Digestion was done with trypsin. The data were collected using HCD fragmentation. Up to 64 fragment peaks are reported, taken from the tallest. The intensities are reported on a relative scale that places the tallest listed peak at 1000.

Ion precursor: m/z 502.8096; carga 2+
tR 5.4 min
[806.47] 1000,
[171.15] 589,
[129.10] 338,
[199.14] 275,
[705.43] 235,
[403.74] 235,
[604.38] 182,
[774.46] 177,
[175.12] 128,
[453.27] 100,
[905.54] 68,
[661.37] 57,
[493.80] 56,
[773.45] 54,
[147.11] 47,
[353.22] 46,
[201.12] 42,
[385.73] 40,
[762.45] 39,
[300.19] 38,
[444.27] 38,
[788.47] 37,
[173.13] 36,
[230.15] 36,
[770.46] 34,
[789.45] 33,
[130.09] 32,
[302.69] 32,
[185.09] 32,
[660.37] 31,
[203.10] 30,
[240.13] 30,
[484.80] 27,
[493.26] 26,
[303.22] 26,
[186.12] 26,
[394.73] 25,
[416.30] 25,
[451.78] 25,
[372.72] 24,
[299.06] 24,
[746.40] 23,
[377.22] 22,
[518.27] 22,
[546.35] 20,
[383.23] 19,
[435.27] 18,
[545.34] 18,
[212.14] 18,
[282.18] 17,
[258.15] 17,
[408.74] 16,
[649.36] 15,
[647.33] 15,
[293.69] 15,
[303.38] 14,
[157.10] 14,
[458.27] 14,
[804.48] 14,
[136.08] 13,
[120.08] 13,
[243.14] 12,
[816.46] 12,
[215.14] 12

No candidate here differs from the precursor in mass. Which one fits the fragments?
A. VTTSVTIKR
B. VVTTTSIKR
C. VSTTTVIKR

Option B, VVTTTSIKR. Match counts for b and y ions: 6 for A, 13 for B and 5 for C.

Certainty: 0.99
Ions assigned: 171.15 a2, 173.13 internal-VT-CO, 175.12 y1, 185.09 internal-TT-H2O, 199.14 b2, 201.12 internal-VT, 203.10 internal-TT, 282.18 b3-H2O, 293.69 y5-H2O^2, 300.19 b3, 302.69 y5^2, 303.22 y2, 353.22 y6^2, 383.23 b4-H2O, 394.73 y7-H2O^2, 403.74 y7^2, 416.30 y3, 444.27 y8-H2O^2, 453.27 y8^2, 493.80 precursor-H2O^2, 604.38 y5, 705.43 y6, 788.47 y7-H2O, 789.45 y7-NH3, 806.47 y7, 905.54 y8